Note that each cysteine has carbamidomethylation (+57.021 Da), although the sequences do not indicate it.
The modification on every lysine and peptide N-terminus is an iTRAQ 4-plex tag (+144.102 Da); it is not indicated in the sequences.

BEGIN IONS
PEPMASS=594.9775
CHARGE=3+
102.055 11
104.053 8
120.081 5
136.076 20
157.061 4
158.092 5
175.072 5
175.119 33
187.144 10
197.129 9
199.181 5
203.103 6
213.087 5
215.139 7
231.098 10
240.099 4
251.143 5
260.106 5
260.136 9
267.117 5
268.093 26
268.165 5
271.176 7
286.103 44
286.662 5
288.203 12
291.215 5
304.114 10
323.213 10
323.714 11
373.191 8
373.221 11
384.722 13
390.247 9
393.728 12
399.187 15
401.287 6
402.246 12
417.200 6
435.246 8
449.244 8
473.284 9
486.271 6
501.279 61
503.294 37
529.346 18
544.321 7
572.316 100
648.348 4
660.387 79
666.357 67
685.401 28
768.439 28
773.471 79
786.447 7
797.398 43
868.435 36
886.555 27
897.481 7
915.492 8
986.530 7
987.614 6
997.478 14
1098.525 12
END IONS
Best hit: DLQALTEAMYTNLR, 0.99
Mods: only the fixed ones | Chemical formula: C74[13C]3H127N20[15N]O25S | Calculated monoisotopic mass: 1781.9104 Da | Error: +0.2 ppm | Backbone bonds with an ion: 13 of 13 | Protein match: Prostacyclin synthase (Ptgis, O35074) | Protein positions: 133-146 | Taxon: Mus musculus
Peak assignments:
imm E	102.055
imm M	104.053
imm Y	136.076
y1-NH3	158.092
y1	175.119
int. LT-CO	187.144
int. LT-H2O	197.129
int. TE-CO	203.103
int. TE-H2O	213.087
int. LT	215.139
int. TE	231.098
b1	260.136
y2-NH3	271.176
y2	288.203
b2	373.221
y3	402.246
a3	473.284
y4-NH3	486.271
b3	501.279
y4	503.294
a4	544.321
b4	572.316
y5-H2O	648.348
y5	666.357
b5	685.401
b6-H2O	768.439
b6	786.447
y6	797.398
y7	868.435
b7-H2O	897.481
b7	915.492
b8	986.530
y8	997.478
y9	1098.525

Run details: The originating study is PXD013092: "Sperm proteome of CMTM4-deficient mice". Species: Mus musculus. Sample details: material: sperm; itraq mix: Cmtm4 knockout and wild type. Protein cleavage by trypsin. The mass spectrometer was Q Exactive.